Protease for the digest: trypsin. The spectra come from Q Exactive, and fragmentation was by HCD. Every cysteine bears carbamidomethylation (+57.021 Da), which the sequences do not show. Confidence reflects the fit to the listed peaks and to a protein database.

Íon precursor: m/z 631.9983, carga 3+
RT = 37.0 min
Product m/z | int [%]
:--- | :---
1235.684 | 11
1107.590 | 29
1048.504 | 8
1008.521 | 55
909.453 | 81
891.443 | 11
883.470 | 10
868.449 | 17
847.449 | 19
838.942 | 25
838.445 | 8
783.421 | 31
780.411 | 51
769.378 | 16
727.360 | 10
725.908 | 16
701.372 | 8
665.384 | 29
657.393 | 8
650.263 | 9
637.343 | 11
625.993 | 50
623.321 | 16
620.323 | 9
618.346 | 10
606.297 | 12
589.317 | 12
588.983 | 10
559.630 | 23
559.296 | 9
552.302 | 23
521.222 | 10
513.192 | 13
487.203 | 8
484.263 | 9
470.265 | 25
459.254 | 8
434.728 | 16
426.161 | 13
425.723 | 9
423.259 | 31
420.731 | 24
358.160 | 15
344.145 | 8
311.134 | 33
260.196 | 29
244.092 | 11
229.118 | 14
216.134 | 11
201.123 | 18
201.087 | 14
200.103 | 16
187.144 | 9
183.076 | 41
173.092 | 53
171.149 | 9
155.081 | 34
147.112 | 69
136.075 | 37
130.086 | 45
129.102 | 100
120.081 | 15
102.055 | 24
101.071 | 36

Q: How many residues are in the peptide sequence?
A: 16 residues in total.

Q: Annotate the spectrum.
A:
147.112 → y_1
260.196 → y_2
423.259 → y_3
552.302 → y_4
665.384 → y_5
780.411 → y_6
909.453 → y_7
1008.521 → y_8
1107.590 → y_9
1235.684 → y_10
618.346 → y_10^2
725.908 → y_12^2
783.421 → y_13^2
847.449 → y_14^2
588.983 → y_15^3
201.087 → b_2
129.102 → y_1-H2O
130.086 → y_1-NH3
891.443 → y_7-H2O
838.445 → y_14-H2O^2
838.942 → y_14-NH3^2
183.076 → b_2-H2O
311.134 → b_3-H2O
426.161 → b_4-H2O
513.192 → b_5-H2O
769.378 → b_7-H2O
868.449 → b_8-H2O
434.728 → b_8-H2O^2
484.263 → b_9-H2O^2
606.297 → b_11-H2O^2
727.360 → b_13-H2O^2
102.055 → a_1
173.092 → a_2
625.993 → precursor-H2O^3
200.103 → int(AQ)
201.123 → int(VE-CO)
216.134 → int(SK)
229.118 → int(VE)
244.092 → int(QD)
344.145 → int(VED)
358.160 → int(EDI)
459.254 → int(DSKK)
487.203 → int(EDIE)
521.222 → int(DIEY)
101.071 → imm Q
136.075 → imm Y
589.317 → y_15^3+i

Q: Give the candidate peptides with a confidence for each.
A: EAQDSKKVVEDIEYLK
Certainty: 0.99